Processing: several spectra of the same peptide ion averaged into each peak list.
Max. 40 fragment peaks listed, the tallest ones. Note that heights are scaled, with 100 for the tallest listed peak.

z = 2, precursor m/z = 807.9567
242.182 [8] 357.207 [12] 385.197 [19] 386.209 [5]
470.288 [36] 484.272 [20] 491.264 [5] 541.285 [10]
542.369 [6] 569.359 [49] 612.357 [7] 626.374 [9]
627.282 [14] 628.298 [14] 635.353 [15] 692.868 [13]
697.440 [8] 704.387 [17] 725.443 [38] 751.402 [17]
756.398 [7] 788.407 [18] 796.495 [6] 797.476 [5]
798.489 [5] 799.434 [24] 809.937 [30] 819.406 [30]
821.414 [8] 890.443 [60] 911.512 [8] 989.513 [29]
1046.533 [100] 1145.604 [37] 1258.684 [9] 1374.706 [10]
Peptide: LKDIVGVADTSLEVR (99%)
Molecular formula: C70H123N19O24
Calculated mass: 1613.8988 Da
Cleavages seen: 9 of 14
Order taken from the database: T10-R15
Assigned peaks:
m/z 242.18: b2
m/z 357.21: b3
m/z 385.20: int DIVG
m/z 470.29: b4
m/z 541.29: b11-H2O++
m/z 569.36: b5
m/z 626.37: b6
m/z 697.44: a7
m/z 704.39: y6
m/z 725.44: b7
m/z 751.40: y14++
m/z 799.43: p-NH3++
m/z 819.41: y7
m/z 890.44: y8
m/z 911.51: b9
m/z 989.51: y9
m/z 1046.53: y10
m/z 1145.60: y11
m/z 1258.68: y12

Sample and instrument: The sample is from Zea mays. Fragmentation was carried out by CID.